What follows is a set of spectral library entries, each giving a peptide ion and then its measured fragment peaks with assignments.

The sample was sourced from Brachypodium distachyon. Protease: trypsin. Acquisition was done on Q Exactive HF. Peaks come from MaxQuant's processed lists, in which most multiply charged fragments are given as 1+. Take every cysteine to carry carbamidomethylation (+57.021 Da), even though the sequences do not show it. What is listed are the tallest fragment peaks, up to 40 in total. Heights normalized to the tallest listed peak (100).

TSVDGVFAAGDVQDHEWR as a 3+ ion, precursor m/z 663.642
> mass=110.07;height=18 <Imm-H>
> mass=120.08;height=25 <Imm-F>
> mass=129.10;height=16
> mass=143.08;height=6 <internal AA>
> mass=147.11;height=5
> mass=159.11;height=7 <internal SV-CO>
> mass=161.09;height=13 <a_2>
> mass=171.08;height=5 <b_2-H2O>
> mass=175.12;height=10 <y_1>
> mass=178.13;height=5
> mass=187.11;height=7 <internal SV>
> mass=189.09;height=15 <b_2>
> mass=219.11;height=7 <internal FA>
> mass=221.13;height=13
> mass=223.16;height=44
> mass=249.12;height=5
> mass=251.15;height=67
> mass=270.14;height=7 <b_3-H2O>
> mass=272.12;height=16 <internal VDG>
> mass=274.12;height=5
> mass=288.20;height=20
> mass=361.20;height=10 <y_2>
> mass=490.23;height=6
> mass=627.30;height=13 <y_4>
> mass=642.29;height=7 <y_11²⁺>
> mass=742.33;height=8 <y_5>
> mass=760.39;height=4
> mass=870.38;height=10 <y_6>
> mass=969.45;height=10 <y_7>
> mass=1075.58;height=100
> mass=1077.54;height=6
> mass=1120.54;height=9
> mass=1141.50;height=29 <y_9>
> mass=1212.54;height=30 <y_10>
> mass=1283.57;height=11 <y_11>
> mass=1328.66;height=7
> mass=1430.64;height=21 <y_12>
> mass=1445.76;height=11
> mass=1661.86;height=9
> mass=1701.75;height=8 <y_15>
Reliability: high, 99%